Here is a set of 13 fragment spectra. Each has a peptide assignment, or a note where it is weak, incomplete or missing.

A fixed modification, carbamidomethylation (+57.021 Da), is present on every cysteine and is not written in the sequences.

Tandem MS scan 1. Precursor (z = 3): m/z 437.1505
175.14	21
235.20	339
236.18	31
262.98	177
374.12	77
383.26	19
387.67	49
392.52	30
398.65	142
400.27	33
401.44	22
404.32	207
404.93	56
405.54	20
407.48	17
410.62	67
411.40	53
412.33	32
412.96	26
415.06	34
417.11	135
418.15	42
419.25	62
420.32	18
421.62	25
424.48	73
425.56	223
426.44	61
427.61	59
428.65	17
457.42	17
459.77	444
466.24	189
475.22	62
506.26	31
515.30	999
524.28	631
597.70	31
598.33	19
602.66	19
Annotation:
ion	m/z
y7²⁺	459.77
y8²⁺ +E	524.28
y9²⁺ +F	597.70
b2 +DF	262.98
b7²⁺	425.56
y7-H3PO4²⁺	410.62
y8-H3PO4²⁺	475.22
y8-H2O²⁺	515.30
b3-H2O	374.12
a2	235.20
b7-H2O²⁺ or b7-NH3²⁺	417.11
Candidate: DFEAEEES[Phospho]HH (prob. 95%)
Molecular formula: C51H69N14O25P; Calculated mass: 1308.4296 Da; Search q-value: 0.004; Residues the ladder does not order: A4-E7, S8-H10

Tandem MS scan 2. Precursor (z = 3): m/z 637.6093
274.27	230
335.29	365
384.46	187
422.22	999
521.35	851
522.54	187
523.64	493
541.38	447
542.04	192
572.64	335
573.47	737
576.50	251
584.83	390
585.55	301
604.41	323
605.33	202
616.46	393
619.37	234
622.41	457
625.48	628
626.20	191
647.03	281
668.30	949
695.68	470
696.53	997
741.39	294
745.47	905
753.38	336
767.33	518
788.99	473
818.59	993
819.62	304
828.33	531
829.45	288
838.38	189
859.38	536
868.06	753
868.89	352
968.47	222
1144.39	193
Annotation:
ion	m/z
y2 +CR	335.29
y3 +S	422.22
y4 +V	521.35
y5 +M[Oxidation]	668.30
y6 +V	767.33
y6²⁺	384.46
y7 +A	838.38
b11	1144.39
b11²⁺	572.64
b12²⁺ +V	622.41
b13²⁺ +M[Oxidation]	695.68
b14²⁺ +V	745.47
b15²⁺ +S	788.99
b13-H3PO4²⁺	647.03
y4 M+1	522.54
Candidate: KGSGLS[Phospho]GDQYAVM[Oxidation]VSCR (prob. 60%) / KGSGLSGDQY[Phospho]AVM[Oxidation]VSCR (prob. 30%) / KGS[Phospho]GLSGDQYAVM[Oxidation]VSCR (prob. 10%)
These differ only in where the modification sits.

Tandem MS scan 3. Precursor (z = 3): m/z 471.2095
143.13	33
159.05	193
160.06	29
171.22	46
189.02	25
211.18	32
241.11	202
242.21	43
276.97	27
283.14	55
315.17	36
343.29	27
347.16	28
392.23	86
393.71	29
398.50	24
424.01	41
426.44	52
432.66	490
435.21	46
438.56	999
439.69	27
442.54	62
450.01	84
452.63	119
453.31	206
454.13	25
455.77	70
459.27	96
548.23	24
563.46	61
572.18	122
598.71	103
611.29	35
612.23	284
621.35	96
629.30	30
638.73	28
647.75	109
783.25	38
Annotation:
ion	m/z
y6	783.25
y6²⁺	392.23
y10²⁺	621.35
b2 +GL	171.22
b6	629.30
b6²⁺	315.17
b11²⁺	647.75
y6-H3PO4²⁺	343.29
y7-H3PO4²⁺	393.71
y10-H3PO4²⁺	572.18
y10-H2O²⁺	612.23
b6-H2O	611.29
b10-H3PO4²⁺	548.23
b11-H3PO4²⁺	598.71
a2	143.13
p-H3PO4³⁺	438.56
Candidate: GLDIETPS[Phospho]HYTV (prob. 90%) / GLDIETPSHYT[Phospho]V (prob. 10%)
These differ only in where the modification sits.
Molecular formula: C59H91N14O24P; Calculated mass: 1410.6068 Da; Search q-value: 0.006; Residues the ladder does not order: G1-L2, D3-T6, P7-T11

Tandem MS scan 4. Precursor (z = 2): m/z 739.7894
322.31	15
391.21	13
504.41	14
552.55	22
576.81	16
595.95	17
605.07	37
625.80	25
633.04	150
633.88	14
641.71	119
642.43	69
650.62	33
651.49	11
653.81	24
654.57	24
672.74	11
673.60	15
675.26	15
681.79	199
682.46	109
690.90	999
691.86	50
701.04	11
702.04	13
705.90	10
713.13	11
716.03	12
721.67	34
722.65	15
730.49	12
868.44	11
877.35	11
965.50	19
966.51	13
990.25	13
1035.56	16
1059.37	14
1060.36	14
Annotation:
ion	m/z
y10²⁺	653.81
y3-H3PO4	391.21
y10-H3PO4²⁺	605.07
b7-H3PO4	642.43
b10-H3PO4	1059.37
p-H3PO4²⁺	690.90
Candidate: TAS[Phospho]SSPEHLS[Phospho]FR (prob. 45%) / TASSS[Phospho]PEHLS[Phospho]FR (prob. 35%) / TASS[Phospho]SPEHLS[Phospho]FR (prob. 15%)
These differ only in where the modification sits.

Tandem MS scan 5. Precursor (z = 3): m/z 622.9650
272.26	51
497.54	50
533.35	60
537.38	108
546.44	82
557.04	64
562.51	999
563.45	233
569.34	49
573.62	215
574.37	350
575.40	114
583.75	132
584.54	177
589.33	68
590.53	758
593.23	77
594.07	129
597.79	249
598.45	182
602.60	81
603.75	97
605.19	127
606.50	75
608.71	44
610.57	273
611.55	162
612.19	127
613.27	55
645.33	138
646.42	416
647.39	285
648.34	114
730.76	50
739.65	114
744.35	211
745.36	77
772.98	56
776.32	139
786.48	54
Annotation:
ion	m/z
y6	574.37
y7 +A	645.33
y8 +M	776.32
y11²⁺ +PSY	562.51
y15²⁺	786.48
b6	744.35
b9²⁺ +PSY	546.44
b10²⁺ +M	612.19
b5-H3PO4	533.35
b6-H3PO4	646.42
b9-H3PO4²⁺	497.54
b9-H2O²⁺	537.38
b11-H3PO4²⁺	598.45
b14-H2O²⁺	772.98
p-H3PO4³⁺	590.53
y6 M+1	575.40
b6 M+1	745.36
Candidate: KS[Phospho]PTHIPSYMAPTASAK (prob. 90%)
Molecular formula: C79H128N21O27PS; Calculated mass: 1865.8747 Da; Residues the ladder does not order: K1-S2, P3-I6, P7-Y9, P12-K17

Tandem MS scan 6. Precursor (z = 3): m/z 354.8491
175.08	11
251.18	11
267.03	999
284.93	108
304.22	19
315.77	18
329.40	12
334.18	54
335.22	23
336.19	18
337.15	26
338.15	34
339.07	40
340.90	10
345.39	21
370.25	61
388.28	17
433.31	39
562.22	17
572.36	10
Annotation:
ion	m/z
y3 +EER	433.31
y5²⁺ +LE	338.15
b3-H2O	370.25
Candidate: HIHLEEER (prob. 90%)
Molecular formula: C45H71N15O15; Calculated mass: 1061.5254 Da; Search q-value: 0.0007; Residues the ladder does not order: H1-H3, L4-E5, E6-R8

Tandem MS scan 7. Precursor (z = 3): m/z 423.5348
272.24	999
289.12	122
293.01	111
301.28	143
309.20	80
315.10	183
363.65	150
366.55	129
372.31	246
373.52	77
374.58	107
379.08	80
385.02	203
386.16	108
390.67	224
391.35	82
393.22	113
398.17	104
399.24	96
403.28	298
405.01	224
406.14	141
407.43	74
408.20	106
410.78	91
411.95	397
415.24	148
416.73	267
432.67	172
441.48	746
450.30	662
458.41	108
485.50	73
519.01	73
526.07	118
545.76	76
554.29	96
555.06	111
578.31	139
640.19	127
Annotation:
ion	m/z
y2 +PR	272.24
y4 +SS[Phospho]	526.07
y5 +N	640.19
y7²⁺ +QL	441.48
y9²⁺ +HH	578.31
b5²⁺	315.10
b6²⁺ +N	372.31
b8-H3PO4²⁺	450.30
Candidate: LHHQLNSS[Phospho]PR (prob. 90%)
Molecular formula: C50H82N19O18P; Calculated mass: 1267.5823 Da; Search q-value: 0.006; Residues the ladder does not order: Q4-L5, S7-S8, P9-R10

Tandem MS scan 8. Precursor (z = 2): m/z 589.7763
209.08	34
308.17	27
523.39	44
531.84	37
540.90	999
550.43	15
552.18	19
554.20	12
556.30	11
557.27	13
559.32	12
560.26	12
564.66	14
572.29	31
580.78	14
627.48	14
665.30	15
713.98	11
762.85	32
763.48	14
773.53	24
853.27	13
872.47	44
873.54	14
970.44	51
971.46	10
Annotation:
ion	m/z
y8	970.44
b2 +AH	209.08
b3 +V	308.17
b5 +ED	552.18
b6 +I	665.30
y7-H3PO4	773.53
y8-H3PO4	872.47
p-H3PO4²⁺	540.90
y8-H3PO4 M+1	873.54
y8 M+1	971.46
Candidate: AHVEDITVS[Phospho]K (prob. 65%) / AHVEDIT[Phospho]VSK (prob. 35%)
These differ only in where the modification sits.

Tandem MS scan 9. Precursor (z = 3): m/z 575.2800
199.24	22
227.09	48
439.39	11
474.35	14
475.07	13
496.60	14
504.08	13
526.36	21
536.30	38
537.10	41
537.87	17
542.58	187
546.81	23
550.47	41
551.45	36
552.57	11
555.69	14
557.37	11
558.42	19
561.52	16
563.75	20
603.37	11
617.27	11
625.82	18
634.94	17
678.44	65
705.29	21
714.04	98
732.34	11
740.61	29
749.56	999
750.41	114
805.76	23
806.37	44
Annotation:
ion	m/z
y12²⁺	678.44
y13²⁺ +A	714.04
y14²⁺ +A	749.56
y15²⁺ +L	806.37
b11²⁺	536.30
a2	199.24
Candidate: ILAASSSQEPSNKS[Phospho]PK (prob. 65%) / ILAASS[Phospho]SQEPSNKSPK (prob. 5%) / ILAASSS[Phospho]QEPSNKSPK (prob. 5%) / ILAASSSQEPS[Phospho]NKSPK (prob. 5%)
These differ only in where the modification sits.

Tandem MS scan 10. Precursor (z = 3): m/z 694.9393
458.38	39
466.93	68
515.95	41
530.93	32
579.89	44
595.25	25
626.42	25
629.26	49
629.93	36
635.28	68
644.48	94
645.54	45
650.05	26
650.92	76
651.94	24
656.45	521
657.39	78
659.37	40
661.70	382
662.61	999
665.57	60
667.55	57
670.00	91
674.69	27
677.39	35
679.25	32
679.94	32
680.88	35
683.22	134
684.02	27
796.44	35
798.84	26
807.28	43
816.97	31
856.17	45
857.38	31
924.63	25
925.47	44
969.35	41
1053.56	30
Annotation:
ion	m/z
y6	667.55
y7 +E	796.44
y8 +E	925.47
y9 +Q	1053.56
b9²⁺	579.89
b10²⁺ +E	644.48
b8-H3PO4²⁺	466.93
b9-H3PO4²⁺	530.93
b10-H3PO4²⁺	595.25
p-H3PO4³⁺	662.61
Candidate: HS[Phospho]QSHEEDQEENTYAAK (prob. 50%) / HSQS[Phospho]HEEDQEENTYAAK (prob. 35%)
These differ only in where the modification sits.

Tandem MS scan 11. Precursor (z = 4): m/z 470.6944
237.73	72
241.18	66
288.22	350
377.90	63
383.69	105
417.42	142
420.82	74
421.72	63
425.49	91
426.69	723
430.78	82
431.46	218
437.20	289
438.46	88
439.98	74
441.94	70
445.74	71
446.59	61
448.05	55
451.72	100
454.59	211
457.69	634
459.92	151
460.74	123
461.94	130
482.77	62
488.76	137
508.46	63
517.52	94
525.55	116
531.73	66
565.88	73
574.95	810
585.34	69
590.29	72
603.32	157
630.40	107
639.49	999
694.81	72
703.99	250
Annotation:
ion	m/z
y2 +IR	288.22
y3 +E	417.42
y4²⁺ +G	237.73
y5 +E	603.32
b7²⁺	459.92
b8²⁺ +D	517.52
b9²⁺ +D	574.95
b9³⁺	383.69
b10²⁺ +E	639.49
b10³⁺	426.69
b11²⁺ +E	703.99
b12³⁺ +G	488.76
y5-H2O	585.34
b10-H3PO4²⁺	590.29
b10-H2O²⁺	630.40
Candidate: RDHRAS[Phospho]DDDEEGEIR (prob. 99%)
Molecular formula: C69H111N26O34P; Calculated mass: 1878.7494 Da; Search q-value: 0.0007; Residues the ladder does not order: R1-D7, I14-R15

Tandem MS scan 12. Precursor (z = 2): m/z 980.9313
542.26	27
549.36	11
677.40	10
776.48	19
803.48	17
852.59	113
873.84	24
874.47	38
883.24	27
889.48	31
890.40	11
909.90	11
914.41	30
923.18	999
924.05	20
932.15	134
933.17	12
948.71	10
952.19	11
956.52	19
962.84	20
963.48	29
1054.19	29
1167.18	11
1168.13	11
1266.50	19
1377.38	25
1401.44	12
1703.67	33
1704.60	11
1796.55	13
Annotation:
ion	m/z
y4	542.26
y8	1054.19
y14	1703.67
y14²⁺	852.59
y11-NH3	1377.38
b6-H2O	677.40
b8-H2O	889.48
p-H3PO4²⁺	932.15
y14 M+1	1704.60
Candidate: EKPLVQVLS[Phospho]DDDS[Phospho]EVK (prob. 90%)
Molecular formula: C77H131N19O36P2; Calculated mass: 1959.8479 Da; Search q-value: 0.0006; Protein match: (thale cress) hypothetical protein (AT9943_LOCUS11279, A0A7G2EQX4); Organism: Arabidopsis thaliana; Residues the ladder does not order: E1-K2, P3-L8, S9-D12, S13-K16

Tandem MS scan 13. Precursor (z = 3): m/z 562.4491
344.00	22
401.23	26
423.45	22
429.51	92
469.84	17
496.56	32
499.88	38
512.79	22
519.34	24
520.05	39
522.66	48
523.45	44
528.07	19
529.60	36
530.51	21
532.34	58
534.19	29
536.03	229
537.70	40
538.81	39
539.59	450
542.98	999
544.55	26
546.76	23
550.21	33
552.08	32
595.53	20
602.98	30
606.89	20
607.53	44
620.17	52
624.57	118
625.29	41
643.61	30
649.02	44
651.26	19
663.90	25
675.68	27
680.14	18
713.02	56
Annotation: nothing assigned
Candidate: unassigned

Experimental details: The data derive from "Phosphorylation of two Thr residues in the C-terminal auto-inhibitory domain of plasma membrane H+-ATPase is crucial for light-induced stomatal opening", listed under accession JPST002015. Species of origin: Arabidopsis thaliana. Digestion was done with trypsin. Instrument used: LTQ Orbitrap. The fragment scans are low resolution (about ±0.5 m/z).